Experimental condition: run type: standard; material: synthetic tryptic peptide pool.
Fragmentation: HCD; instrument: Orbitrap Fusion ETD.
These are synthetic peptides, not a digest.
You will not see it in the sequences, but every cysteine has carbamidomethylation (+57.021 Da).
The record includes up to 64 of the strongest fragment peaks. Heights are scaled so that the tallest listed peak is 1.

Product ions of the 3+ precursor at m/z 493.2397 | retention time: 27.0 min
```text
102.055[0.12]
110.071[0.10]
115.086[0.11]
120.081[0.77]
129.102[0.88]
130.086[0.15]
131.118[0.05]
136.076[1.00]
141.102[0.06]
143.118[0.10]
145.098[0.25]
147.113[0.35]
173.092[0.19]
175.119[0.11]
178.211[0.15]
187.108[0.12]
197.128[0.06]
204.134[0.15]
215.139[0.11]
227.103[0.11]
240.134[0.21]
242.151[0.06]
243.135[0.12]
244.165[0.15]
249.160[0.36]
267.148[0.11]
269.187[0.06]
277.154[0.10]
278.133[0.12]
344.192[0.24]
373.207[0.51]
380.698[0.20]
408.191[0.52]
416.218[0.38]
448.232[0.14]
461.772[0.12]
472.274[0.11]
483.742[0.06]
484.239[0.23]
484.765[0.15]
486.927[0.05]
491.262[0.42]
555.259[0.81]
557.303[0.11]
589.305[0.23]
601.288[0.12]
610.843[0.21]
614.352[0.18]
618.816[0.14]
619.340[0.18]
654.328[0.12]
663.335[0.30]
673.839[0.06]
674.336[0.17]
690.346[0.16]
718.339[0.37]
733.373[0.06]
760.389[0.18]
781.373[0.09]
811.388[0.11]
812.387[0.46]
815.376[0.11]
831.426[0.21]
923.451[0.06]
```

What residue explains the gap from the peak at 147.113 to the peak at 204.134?
Observed difference: 57.021. Matching residue: glycine (G). Residue mass: 57.021.

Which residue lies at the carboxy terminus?
Lysine [K].

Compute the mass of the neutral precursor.
Neutral mass: 1476.697 Da; formula: (m/z − 1.00728) × 3.

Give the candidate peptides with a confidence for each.
YLKEEPYFGM(ox)GK - secure, 99%

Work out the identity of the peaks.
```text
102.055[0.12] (Imm-E)
110.071[0.10] (n/a)
115.086[0.11] (n/a)
120.081[0.77] (Imm-F)
129.102[0.88] (y1-H2O)
130.086[0.15] (y1-NH3)
131.118[0.05] (n/a)
136.076[1.00] (Imm-Y)
141.102[0.06] (n/a)
143.118[0.10] (n/a)
145.098[0.25] (n/a)
147.113[0.35] (y1)
173.092[0.19] (n/a)
175.119[0.11] (n/a)
178.211[0.15] (n/a)
187.108[0.12] (y2-NH3)
197.128[0.06] (n/a)
204.134[0.15] (y2)
215.139[0.11] (n/a)
227.103[0.11] (internal-EP)
240.134[0.21] (n/a)
242.151[0.06] (n/a)
243.135[0.12] (n/a)
244.165[0.15] (n/a)
249.160[0.36] (a2)
267.148[0.11] (n/a)
269.187[0.06] (n/a)
277.154[0.10] (b2)
278.133[0.12] (y5++)
344.192[0.24] (y4-CH4SO)
373.207[0.51] (n/a)
380.698[0.20] (b6++)
408.191[0.52] (y4)
416.218[0.38] (n/a)
448.232[0.14] (n/a)
461.772[0.12] (n/a)
472.274[0.11] (n/a)
483.742[0.06] (n/a)
484.239[0.23] (internal-KEEP)
484.765[0.15] (n/a)
486.927[0.05] (n/a)
491.262[0.42] (y5-CH4SO)
555.259[0.81] (y5)
557.303[0.11] (n/a)
589.305[0.23] (n/a)
601.288[0.12] (y10++)
610.843[0.21] (n/a)
614.352[0.18] (n/a)
618.816[0.14] (n/a)
619.340[0.18] (n/a)
654.328[0.12] (y6-CH4SO)
663.335[0.30] (b5)
673.839[0.06] (n/a)
674.336[0.17] (n/a)
690.346[0.16] (n/a)
718.339[0.37] (n/a)
733.373[0.06] (n/a)
760.389[0.18] (b6)
781.373[0.09] (n/a)
811.388[0.11] (n/a)
812.387[0.46] (n/a)
815.376[0.11] (y7)
831.426[0.21] (n/a)
923.451[0.06] (b7)
```

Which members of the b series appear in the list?
b2, b5, b6 and b7.

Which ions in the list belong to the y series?
y1, y2, y4, y5, y7 and y10.

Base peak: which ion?
m/z 136.076 = Imm-Y; the immonium ion of tyrosine.